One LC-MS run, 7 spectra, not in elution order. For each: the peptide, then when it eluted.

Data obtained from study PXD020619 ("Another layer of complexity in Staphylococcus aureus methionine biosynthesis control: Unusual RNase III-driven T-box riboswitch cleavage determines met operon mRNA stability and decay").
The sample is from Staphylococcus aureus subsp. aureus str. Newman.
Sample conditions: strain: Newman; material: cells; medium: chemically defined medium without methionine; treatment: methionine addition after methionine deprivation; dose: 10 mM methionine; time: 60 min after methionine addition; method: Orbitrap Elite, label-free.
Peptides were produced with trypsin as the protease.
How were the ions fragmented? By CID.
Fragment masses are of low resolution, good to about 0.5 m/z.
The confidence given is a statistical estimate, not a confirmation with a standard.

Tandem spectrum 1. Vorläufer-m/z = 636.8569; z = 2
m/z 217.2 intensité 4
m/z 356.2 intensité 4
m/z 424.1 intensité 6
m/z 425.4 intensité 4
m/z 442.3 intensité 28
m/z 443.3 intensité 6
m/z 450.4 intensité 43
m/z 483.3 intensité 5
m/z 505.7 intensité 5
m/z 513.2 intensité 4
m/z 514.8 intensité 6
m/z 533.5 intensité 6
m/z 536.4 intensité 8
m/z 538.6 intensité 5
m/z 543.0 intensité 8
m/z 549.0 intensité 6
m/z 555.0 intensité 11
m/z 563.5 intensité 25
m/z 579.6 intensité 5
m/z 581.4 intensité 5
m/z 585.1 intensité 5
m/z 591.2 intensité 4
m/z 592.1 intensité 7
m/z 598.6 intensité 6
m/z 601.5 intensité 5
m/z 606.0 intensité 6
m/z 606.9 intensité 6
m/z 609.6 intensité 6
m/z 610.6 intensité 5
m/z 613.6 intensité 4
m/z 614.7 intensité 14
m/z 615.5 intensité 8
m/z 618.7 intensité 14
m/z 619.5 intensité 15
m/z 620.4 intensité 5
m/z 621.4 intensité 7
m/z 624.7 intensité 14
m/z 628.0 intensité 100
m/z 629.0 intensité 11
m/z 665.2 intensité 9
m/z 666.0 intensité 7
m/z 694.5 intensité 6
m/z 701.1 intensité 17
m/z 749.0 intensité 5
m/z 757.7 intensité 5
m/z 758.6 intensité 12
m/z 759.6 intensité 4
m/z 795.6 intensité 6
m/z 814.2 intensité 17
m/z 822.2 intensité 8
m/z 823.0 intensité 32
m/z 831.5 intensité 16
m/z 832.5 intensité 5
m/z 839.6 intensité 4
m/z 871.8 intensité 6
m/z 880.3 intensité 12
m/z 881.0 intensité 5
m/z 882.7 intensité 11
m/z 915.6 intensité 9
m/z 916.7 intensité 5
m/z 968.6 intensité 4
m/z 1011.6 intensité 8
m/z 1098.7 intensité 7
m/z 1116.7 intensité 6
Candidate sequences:
  FPESTLRPLGR	99%
Ions assigned: 628.0 [precursor-18(2+)], 450.4 [y8(2+)], 442.3 [y4], 563.5 [y10(2+)], 831.5 [b7], 1011.6 [y9-17], 1098.7 [b10], 694.5 [y6-17], 795.6 [y7-17], 832.5 [b7 13C], 581.4 [y5-17], 217.2 [a2]
Recorded at 52.8 min

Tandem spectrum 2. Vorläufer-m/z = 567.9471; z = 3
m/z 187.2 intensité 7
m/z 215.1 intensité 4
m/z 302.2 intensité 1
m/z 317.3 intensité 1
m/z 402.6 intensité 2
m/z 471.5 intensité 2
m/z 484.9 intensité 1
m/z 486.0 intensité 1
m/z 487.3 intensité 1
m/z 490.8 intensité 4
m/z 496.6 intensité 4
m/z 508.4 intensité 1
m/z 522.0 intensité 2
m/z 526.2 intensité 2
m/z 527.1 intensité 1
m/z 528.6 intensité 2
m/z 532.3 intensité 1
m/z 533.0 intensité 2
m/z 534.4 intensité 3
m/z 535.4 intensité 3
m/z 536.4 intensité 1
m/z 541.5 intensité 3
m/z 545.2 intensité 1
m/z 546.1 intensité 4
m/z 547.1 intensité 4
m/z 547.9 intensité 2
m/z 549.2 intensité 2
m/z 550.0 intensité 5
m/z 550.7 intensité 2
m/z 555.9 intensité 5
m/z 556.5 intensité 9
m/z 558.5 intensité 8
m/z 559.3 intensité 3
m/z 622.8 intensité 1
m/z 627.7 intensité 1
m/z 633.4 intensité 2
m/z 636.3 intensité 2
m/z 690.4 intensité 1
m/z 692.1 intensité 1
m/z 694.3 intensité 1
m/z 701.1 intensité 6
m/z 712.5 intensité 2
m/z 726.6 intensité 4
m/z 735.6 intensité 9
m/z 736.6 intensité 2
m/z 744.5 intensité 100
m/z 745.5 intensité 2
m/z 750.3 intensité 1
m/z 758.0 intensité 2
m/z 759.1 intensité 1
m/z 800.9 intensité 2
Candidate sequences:
  TLSEQTTHNGPLM(ox)TR	99%
Ions assigned: 744.5 [y13(2+)], 735.6 [y13-18(2+)], 187.2 [a2], 701.1 [y12(2+)], 215.1 [b2], 534.4 [y14(3+)], 471.5 [y8(2+)], 636.3 [y11(2+)]
Recorded at 24.4 min

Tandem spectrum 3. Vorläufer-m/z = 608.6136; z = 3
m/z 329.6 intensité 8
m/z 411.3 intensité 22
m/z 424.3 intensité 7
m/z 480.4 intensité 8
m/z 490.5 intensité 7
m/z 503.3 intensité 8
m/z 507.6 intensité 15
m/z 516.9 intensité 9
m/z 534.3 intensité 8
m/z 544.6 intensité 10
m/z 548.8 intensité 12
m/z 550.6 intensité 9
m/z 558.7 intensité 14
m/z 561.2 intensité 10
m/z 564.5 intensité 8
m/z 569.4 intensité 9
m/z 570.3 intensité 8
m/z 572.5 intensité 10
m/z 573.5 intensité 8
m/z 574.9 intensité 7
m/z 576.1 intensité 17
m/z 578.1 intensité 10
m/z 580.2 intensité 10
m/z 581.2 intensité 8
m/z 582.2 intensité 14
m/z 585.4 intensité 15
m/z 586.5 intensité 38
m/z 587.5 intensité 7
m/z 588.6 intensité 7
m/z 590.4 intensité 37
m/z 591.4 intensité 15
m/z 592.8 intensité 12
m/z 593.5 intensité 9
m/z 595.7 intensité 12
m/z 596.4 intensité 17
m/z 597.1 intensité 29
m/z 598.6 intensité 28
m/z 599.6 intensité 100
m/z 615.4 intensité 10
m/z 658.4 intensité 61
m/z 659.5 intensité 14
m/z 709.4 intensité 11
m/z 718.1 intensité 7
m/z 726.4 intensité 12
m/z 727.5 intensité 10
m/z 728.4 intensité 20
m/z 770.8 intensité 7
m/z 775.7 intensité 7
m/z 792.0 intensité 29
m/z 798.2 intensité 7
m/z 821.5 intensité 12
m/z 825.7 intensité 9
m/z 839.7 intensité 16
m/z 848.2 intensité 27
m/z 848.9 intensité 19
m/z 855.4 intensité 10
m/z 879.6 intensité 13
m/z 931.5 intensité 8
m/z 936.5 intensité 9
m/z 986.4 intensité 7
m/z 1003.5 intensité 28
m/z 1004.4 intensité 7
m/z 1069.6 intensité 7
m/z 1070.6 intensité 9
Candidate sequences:
  KLEDELC(cam)DYPNYHK	99%
Ions assigned: 658.4 [y5], 792.0 [y12(2+)], 1003.5 [b8], 411.3 [y6(2+)], 728.4 [b6], 839.7 [b13(2+) or y13-18(2+)], 659.5 [y5 13C], 548.8 [y8(2+)], 821.5 [y6], 615.4 [b5], 561.2 [y4], 936.5 [y7], 329.6 [y5(2+)], 1004.4 [b8 13C], 574.9 [b9-18(2+)], 770.8 [b12(2+)], 986.4 [b8-17]
Recorded at 50.9 min

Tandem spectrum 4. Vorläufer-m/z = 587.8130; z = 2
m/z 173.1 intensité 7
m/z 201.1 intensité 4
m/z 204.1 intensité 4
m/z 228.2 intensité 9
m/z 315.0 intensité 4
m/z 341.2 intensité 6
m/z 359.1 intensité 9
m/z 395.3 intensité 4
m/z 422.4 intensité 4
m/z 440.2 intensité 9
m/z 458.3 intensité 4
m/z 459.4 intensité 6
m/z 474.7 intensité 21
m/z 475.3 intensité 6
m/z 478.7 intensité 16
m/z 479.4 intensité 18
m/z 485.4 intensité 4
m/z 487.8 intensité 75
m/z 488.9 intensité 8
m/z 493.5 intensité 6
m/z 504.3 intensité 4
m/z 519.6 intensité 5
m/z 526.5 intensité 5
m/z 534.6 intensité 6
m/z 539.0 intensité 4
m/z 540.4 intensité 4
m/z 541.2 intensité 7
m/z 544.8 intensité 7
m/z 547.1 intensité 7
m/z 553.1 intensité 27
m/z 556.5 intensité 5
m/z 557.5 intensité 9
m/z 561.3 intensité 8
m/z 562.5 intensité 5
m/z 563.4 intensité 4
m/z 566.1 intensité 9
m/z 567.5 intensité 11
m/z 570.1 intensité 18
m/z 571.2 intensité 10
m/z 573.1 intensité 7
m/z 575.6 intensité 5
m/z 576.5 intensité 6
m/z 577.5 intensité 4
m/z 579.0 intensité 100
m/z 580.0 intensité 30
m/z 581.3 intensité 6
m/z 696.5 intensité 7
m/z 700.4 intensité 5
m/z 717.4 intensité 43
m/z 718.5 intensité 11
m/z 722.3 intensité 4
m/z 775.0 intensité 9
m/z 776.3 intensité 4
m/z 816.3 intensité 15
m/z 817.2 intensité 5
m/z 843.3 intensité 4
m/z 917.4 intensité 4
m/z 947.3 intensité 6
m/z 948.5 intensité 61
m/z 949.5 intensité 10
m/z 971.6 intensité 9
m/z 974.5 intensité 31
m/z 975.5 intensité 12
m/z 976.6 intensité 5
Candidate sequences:
  SIGTVHTFQGK	99%
Ions assigned: 579.0 [precursor-18(2+)], 487.8 [y9(2+)], 717.4 [y6], 974.5 [y9], 479.4 [y4], 816.3 [y7], 975.5 [y9 13C], 718.5 [y6 13C], 971.6 [b9], 440.2 [b5-18], 359.1 [b4], 173.1 [a2], 696.5 [b7], 459.4 [y8(2+)], 341.2 [b4-18], 817.2 [y7 13C], 201.1 [b2], 204.1 [y2], 917.4 [y8], 458.3 [b5], 843.3 [b8]
Recorded at 21.3 min

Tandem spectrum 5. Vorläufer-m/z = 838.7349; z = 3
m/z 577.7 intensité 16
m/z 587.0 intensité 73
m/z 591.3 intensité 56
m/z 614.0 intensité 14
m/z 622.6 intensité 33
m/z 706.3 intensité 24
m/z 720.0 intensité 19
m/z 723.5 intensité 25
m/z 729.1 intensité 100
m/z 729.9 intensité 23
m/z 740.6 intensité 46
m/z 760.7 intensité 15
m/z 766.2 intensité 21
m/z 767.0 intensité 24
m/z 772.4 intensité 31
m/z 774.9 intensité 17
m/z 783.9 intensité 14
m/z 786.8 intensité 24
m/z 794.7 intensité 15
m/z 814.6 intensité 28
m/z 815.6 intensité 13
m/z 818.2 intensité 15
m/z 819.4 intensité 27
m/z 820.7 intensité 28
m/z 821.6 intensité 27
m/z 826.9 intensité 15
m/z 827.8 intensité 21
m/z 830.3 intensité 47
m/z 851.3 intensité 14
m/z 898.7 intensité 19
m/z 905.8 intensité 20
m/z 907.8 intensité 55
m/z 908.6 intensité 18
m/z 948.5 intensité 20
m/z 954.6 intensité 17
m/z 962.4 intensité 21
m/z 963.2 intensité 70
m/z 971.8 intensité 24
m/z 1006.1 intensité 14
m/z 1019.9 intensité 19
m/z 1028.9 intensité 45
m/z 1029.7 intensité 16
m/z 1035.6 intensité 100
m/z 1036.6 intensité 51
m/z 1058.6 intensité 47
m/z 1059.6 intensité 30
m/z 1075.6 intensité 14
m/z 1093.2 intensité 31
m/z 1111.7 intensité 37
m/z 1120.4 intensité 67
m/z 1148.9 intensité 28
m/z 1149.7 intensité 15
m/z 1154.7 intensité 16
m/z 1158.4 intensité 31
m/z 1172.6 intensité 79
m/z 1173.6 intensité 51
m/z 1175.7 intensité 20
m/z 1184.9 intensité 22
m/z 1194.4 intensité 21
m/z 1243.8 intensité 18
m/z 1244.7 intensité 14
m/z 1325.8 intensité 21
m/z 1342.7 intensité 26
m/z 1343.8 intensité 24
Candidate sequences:
  SLEENKIEDNAVHSELDSVEEK	99%
Ions assigned: 729.1 [y13(2+)], 1035.6 [y9], 1172.6 [y10 or b10], 587.0 [b10(2+) or y10(2+)], 1120.4 [b20(2+)], 591.3 [y5], 907.8 [y16(2+)], 1036.6 [y9 13C], 1058.6 [b9], 740.6 [b13(2+)], 1028.9 [y18(2+)], 622.6 [b11(2+)], 772.4 [y20(3+)], 1093.2 [y19(2+)], 1059.6 [b9 13C], 814.6 [b7], 819.4 [y7], 1342.7 [y12 or b12], 971.8 [y17(2+)], 706.3 [y6], 1184.9 [b21(2+)], 962.4 [b17(2+) or y17-18(2+)], 1175.7 [b21-18(2+)], 948.5 [y8], 1243.8 [b11], 774.9 [b14-18(2+)], 783.9 [b14(2+)], 1244.7 [b11 13C], 1006.1 [b18(2+)], 815.6 [b7 13C]
Recorded at 66.9 min

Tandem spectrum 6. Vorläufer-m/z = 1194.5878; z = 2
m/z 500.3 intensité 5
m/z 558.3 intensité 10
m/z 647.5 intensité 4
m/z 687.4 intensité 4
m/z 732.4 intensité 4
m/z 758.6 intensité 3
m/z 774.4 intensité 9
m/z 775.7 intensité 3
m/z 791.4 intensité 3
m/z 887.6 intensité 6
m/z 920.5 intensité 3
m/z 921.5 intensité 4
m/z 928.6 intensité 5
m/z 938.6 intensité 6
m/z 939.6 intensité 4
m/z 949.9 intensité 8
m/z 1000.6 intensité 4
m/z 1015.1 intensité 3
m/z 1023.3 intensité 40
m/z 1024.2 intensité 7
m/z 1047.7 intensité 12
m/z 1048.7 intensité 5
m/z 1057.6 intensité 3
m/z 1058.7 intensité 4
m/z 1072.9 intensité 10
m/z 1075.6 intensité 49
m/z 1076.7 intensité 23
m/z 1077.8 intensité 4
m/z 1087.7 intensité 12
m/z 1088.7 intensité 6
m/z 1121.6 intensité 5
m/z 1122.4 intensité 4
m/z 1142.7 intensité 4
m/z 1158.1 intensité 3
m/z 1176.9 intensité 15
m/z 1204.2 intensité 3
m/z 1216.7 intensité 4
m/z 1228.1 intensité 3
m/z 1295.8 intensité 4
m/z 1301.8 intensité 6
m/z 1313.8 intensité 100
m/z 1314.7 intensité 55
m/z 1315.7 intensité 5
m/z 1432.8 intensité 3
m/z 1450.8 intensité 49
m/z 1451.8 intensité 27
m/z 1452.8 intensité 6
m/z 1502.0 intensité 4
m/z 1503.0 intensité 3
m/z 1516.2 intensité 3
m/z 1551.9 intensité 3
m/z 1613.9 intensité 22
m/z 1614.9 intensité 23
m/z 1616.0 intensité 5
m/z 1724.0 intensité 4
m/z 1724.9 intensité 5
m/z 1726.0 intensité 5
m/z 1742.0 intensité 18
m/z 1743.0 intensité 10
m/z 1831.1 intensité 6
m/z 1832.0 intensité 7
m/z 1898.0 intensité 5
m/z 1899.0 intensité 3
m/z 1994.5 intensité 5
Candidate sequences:
  FPVFGVQYHPESILSEYGYR	99%
Ions assigned: 1313.8 [y11], 1314.7 [y11 13C], 1450.8 [y12], 1075.6 [b9], 1023.3 [y17(2+)], 1451.8 [y12 13C], 1076.7 [b9 13C], 1613.9 [y13], 1742.0 [y14], 1047.7 [a9], 1087.7 [y9], 558.3 [y4], 1072.9 [y18(2+)], 1743.0 [y14 13C], 774.4 [y6], 949.9 [y16(2+)], 1832.0 [b16 13C], 1831.1 [b16], 938.6 [b8], 1088.7 [y9 13C], 887.6 [y7], 1301.8 [b11], 1898.0 [y16], 1724.9 [y14-17], 1726.0 [y14-17 13C], 647.5 [b6], 1502.0 [b13], 1058.7 [b9-17], 1295.8 [y11-18], 1216.7 [y10], 1000.6 [y8], 939.6 [b8 13C], 921.5 [b8-17], 687.4 [y5], 1724.0 [y14-18], 1432.8 [y12-18], 1899.0 [y16 13C], 1503.0 [b13 13C], 920.5 [b8-18], 1057.6 [b9-18], 758.6 [b7-17]
Recorded at 120.9 min

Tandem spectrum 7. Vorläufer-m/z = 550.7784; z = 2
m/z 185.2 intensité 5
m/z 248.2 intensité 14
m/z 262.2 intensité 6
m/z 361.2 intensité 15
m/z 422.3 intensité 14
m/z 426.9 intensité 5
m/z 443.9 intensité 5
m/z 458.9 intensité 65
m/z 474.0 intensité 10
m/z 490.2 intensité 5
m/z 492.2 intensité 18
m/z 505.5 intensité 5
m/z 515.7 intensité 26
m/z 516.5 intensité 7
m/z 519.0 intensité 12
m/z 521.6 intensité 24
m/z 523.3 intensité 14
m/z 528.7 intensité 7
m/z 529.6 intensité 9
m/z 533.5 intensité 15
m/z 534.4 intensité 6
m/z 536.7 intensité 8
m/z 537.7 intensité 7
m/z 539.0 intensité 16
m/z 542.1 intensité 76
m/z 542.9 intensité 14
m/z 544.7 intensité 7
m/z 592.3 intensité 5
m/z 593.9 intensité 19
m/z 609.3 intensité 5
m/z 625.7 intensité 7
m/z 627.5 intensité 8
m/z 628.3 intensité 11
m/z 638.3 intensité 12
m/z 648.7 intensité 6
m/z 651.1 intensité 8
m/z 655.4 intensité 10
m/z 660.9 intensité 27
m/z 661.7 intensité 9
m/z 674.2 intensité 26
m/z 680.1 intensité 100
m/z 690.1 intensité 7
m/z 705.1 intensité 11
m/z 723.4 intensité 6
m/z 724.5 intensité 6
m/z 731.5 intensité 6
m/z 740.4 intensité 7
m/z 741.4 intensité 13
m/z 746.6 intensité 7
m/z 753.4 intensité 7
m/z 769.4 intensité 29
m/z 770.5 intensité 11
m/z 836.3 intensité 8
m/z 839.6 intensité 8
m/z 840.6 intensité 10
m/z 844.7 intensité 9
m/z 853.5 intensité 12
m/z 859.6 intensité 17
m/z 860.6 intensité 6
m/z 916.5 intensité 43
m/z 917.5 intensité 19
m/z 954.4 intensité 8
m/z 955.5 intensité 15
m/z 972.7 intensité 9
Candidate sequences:
  ALM(ox)NYMITK	99%
Ions assigned: 542.1 [precursor-18(2+)], 458.9 [y7(2+)], 916.5 [y7], 769.4 [y6], 917.5 [y7 13C], 492.2 [y4], 361.2 [y3], 248.2 [y2], 638.3 [y5-17], 853.5 [b7], 770.5 [y6 13C], 655.4 [y5], 836.3 [b7-17], 954.4 [b8], 740.4 [b6], 723.4 [b6-17], 185.2 [b2], 609.3 [b5], 592.3 [b5-17]
Recorded at 48.4 min